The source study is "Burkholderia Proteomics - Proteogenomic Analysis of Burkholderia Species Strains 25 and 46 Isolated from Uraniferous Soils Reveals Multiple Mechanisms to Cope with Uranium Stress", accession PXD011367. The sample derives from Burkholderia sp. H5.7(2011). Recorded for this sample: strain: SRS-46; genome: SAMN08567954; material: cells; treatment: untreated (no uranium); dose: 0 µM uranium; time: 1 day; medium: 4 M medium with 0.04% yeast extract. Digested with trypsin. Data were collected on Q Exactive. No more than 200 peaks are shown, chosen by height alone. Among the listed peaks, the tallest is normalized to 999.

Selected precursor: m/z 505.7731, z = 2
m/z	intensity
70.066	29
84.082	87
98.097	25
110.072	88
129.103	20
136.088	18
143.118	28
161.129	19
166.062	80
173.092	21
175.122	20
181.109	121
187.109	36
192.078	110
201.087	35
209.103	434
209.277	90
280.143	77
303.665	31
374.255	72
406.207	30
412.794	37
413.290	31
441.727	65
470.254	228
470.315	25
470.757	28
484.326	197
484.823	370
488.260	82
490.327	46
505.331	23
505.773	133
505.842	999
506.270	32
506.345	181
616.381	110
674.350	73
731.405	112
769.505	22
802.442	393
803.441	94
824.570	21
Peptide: AHADLEARK
Chance of being right: 0.98
Other contenders: none in contention
Modified residues: none | Formula: C42H71N15O14 | Theoretical neutral mass: 1009.5305 Da | Error: +1.1 ppm | Explained intensity: 44% | Cleavages seen: 5 of 8 | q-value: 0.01 | Observed mass: 1009.532 Da | Order not fixed by the main ion series: L5-E6, A7-K9
Peak assignments:
| m/z | ion |
|---|---|
| 84.082 | Imm-K-NH3 |
| 110.072 | Imm-H |
| 129.103 | y1-H2O |
| 173.092 | int(EA-CO) |
| 181.109 | a2 |
| 201.087 | int(EA) |
| 209.103 | b2 |
| 280.143 | b3 |
| 374.255 | y3 |
| 470.254 | y8(2+) |
| 470.757 | y8(2+) iso1 |
| 505.773 | parent(2+) |
| 506.270 | parent(2+) iso1 |
| 616.381 | y5 |
| 731.405 | y6 |
| 802.442 | y7 |
| 803.441 | y7 iso1 |